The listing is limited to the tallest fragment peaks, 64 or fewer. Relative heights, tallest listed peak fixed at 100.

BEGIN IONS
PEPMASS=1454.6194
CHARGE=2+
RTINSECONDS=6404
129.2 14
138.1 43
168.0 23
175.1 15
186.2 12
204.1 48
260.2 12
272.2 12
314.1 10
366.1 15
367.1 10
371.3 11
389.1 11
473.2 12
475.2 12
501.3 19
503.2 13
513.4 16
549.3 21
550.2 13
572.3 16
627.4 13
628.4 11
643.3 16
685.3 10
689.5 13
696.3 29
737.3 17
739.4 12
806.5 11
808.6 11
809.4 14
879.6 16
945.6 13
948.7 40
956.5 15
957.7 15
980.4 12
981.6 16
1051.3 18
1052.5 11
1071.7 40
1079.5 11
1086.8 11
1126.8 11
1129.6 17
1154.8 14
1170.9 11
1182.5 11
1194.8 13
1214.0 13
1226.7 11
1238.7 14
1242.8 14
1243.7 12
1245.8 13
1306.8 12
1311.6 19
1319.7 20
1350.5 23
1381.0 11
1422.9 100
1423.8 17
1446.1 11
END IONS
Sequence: [Acetyl]-MEDSMDMDM[Oxidation]SPLRPQNYLFGCELK
Confidence: low, 45%
Lower-ranked matches: [Acetyl]-M[Oxidation]EDSMDMDMSPLRPQNYLFGCELK (very low, 20%); [Acetyl]-MEDSMDM[Oxidation]DMSPLRPQNYLFGCELK (very low, 15%); [Acetyl]-MEDSM[Oxidation]DMDMSPLRPQNYLFGCELK (very low, 10%)
Neutral mass: 2907.224 Da
What each peak is (top candidate): 260.2 -> y2, 389.1 -> y3, 549.3 -> y5, 696.3 -> y6, 809.4 -> y7, 1086.8 -> y9, 1311.6 -> y11, 956.5 -> y16++, 1079.5 -> y18++, 129.2 -> y1-H2O, 371.3 -> y3-H2O, 475.2 -> y4-NH3

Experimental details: Derived from Mus musculus. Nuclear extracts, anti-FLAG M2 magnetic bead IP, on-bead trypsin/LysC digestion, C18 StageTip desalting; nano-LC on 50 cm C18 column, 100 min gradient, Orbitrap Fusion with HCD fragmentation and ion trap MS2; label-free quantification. Sample conditions: strain: TX1072 female embryonic stem cell line or derived clone; material: embryonic stem cell nuclear extract; extract: anti-FLAG immunoprecipitation, on-bead digest. Proteins were proteolysed with trypsin. MS/MS on Orbitrap Fusion, fragmentation by HCD. Fragment tolerance: 0.5 m/z.